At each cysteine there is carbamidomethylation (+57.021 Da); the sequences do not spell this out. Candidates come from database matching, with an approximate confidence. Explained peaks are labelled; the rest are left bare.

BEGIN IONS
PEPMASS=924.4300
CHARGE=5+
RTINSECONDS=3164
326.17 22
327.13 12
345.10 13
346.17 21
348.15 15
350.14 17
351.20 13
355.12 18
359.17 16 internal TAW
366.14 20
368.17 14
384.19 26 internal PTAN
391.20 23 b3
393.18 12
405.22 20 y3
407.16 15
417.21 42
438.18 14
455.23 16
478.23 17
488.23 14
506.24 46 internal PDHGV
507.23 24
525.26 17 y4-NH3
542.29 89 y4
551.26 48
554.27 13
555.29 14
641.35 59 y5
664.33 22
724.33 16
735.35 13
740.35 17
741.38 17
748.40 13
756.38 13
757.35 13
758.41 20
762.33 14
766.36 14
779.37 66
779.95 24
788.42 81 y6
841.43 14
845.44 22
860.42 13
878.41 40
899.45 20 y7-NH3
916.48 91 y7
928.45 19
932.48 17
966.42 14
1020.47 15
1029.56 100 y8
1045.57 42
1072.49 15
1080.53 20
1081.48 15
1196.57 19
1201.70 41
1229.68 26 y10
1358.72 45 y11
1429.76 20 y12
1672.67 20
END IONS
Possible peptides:
* INYADEMQDVMHFNYTAWPDHGVPTANAAESILQFVHMVR 0.90
Theoretical neutral mass: 4617.1304 Da; Matched intensity: 41%; Backbone bonds with an ion: 10 of 39; Source protein: Receptor-type tyrosine-protein phosphatase O (PTPRO, Q16827); Precursor neutral mass: 4617.114 Da; Order taken from the database: I1-Y3, A4-A28, S31-I32, M38-R40

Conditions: Sample species: Homo sapiens. Sample details: material: urinary exosomes. The protease used was trypsin. How were the ions fragmented? By HCD.